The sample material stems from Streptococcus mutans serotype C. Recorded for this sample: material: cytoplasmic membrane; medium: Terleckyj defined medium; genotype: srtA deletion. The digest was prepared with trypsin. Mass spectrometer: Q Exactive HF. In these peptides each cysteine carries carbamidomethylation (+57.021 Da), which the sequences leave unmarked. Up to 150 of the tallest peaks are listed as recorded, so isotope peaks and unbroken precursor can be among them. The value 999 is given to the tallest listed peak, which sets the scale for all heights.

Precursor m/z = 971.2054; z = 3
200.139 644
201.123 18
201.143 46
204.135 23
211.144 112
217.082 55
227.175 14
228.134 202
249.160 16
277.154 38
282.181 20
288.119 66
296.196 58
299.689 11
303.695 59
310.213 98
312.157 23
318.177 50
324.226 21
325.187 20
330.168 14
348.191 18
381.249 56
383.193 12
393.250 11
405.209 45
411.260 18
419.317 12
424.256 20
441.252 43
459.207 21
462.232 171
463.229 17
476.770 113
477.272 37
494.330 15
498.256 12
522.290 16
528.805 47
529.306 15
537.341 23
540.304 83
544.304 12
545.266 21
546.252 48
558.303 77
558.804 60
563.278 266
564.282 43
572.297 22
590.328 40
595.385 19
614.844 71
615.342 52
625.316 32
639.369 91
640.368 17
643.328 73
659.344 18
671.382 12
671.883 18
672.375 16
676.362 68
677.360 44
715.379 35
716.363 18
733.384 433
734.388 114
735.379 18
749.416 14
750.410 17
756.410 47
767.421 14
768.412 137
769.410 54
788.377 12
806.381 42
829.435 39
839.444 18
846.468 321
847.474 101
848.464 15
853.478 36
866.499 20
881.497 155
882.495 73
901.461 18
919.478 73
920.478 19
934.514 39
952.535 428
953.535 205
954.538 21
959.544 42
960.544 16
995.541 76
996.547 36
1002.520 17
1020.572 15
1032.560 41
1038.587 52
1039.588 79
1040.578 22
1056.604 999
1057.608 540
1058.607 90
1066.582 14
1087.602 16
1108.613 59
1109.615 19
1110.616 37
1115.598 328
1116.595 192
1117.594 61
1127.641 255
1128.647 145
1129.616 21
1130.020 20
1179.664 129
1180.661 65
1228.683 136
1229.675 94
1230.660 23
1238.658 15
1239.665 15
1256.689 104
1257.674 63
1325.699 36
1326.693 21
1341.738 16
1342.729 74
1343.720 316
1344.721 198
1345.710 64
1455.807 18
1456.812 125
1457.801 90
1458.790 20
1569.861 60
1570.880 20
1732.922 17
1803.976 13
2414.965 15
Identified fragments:
y2 +GK 204.135
y3 +N 318.177
y4 +S 405.209
y5 +G 462.232
y6 +T 563.278
y7 +I 676.362
y8 +G 733.384
y9 +I 846.468
y10 +I 959.544
y11 +P 1056.604
y11^2+ 528.805
y12 +A 1127.641
y13 +E 1256.689
y14 +S 1343.720
y15 +I 1456.812
y18 +AYL 1803.976
b2 +NI 228.134
b3 +P 325.187
b4 +V 424.256
b5 +I 537.341
b7 +TE 767.421
b8 +V 866.499
b9 +E 995.541
b11 +LA 1179.664
b12 +Y 1342.729
b13 +L 1455.807
y6-H2O 545.266
y6-NH3 546.252
y7-NH3 659.344
y7-NH3^2+ 330.168
y8-H2O 715.379
y8-NH3 716.363
y9-NH3 829.435
y11-H2O 1038.587
y11-NH3 1039.588
y12-NH3 1110.616
b7-H2O 749.416
b7-NH3 750.410
b12-NH3 1325.699
a2 200.139
internal-IS 201.123
internal-IP 211.144
internal-SE 217.082
internal-LI 227.175
internal-YL-CO 249.160
internal-YL 277.154
internal-API 282.181
internal-SEA 288.119
internal-IPV 310.213
internal-PII 324.226
internal-LAY 348.191
internal-PIIG 381.249
internal-PVIT 411.260
internal-TEVE 459.207
internal-YLIS 477.272
internal-PIIGI 494.330
internal-PVITE 540.304
internal-PIIGIT 595.385
internal-PVITEV 639.369
a2 M+1 201.143
y11^2+ M+1 529.306
y6 M+1 564.282
internal-PVITEV M+1 640.368
y7 M+1 677.360
y8 M+1 734.388
y9 M+1 847.474
y10 M+1 960.544
b9 M+1 996.547
y11 M+1 1057.608
y11 M+2 1058.607
y12 M+1 1128.647
b11 M+1 1180.661
b12-NH3 M+1 1326.693
y14 M+1 1344.721
Rank 1: NIPVITEVELAYLISEAPIIGITGSNGK
Est. probability: 99%
Competing matches: none
Theoretical neutral mass: 2910.5954 Da; Precursor error: -0.3 ppm; Bond coverage: 24 of 27; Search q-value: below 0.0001; Protein's organism: Streptococcus mutans